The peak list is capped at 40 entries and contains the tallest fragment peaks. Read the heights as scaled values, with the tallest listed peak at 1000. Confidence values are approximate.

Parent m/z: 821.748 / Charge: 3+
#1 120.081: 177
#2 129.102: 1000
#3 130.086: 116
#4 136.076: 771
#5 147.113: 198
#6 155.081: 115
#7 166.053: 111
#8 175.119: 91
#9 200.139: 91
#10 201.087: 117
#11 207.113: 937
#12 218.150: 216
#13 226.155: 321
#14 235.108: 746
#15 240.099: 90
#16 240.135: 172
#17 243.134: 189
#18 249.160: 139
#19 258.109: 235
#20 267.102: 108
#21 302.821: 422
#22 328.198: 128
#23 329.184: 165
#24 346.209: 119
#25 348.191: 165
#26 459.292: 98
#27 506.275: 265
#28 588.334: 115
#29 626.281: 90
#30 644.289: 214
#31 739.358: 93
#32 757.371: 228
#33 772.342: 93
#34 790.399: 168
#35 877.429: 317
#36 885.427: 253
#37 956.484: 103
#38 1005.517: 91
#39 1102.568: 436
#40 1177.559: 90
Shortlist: {"AYIEEQEKQELPKSSDEIQAK": 0.99}
Modified residues: none
Formula: C106H171N27O40
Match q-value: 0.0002
Measured neutral mass: 2462.222 Da
Residues the ladder does not order: A1-Y2, E4-L11, S15-D16
Assigned peaks:
#1 120.081: 177 ?
#2 129.102: 1000 y1-H2O
#3 130.086: 116 y1-NH3
#4 136.076: 771 Y immonium
#5 147.113: 198 y1
#6 155.081: 115 ?
#7 166.053: 111 ?
#8 175.119: 91 ?
#9 200.139: 91 y2-H2O
#10 201.087: 117 ?
#11 207.113: 937 a2
#12 218.150: 216 y2
#13 226.155: 321 internal PK
#14 235.108: 746 b2
#15 240.099: 90 internal EQ-H2O
#16 240.135: 172 ?
#17 243.134: 189 internal IE
#18 249.160: 139 ?
#19 258.109: 235 internal EQ
#20 267.102: 108 ?
#21 302.821: 422 ?
#22 328.198: 128 y3-H2O
#23 329.184: 165 y3-NH3
#24 346.209: 119 y3
#25 348.191: 165 b3
#26 459.292: 98 y4
#27 506.275: 265 ?
#28 588.334: 115 y5
#29 626.281: 90 ?
#30 644.289: 214 internal PKSSDE
#31 739.358: 93 ?
#32 757.371: 228 ?
#33 772.342: 93 ?
#34 790.399: 168 y7
#35 877.429: 317 y8
#36 885.427: 253 ?
#37 956.484: 103 ?
#38 1005.517: 91 y9
#39 1102.568: 436 y10
#40 1177.559: 90 ?

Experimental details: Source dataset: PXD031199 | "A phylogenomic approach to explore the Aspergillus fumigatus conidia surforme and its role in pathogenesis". The protein sample was treated with trypsin for digestion. Spectra from Q Exactive HF.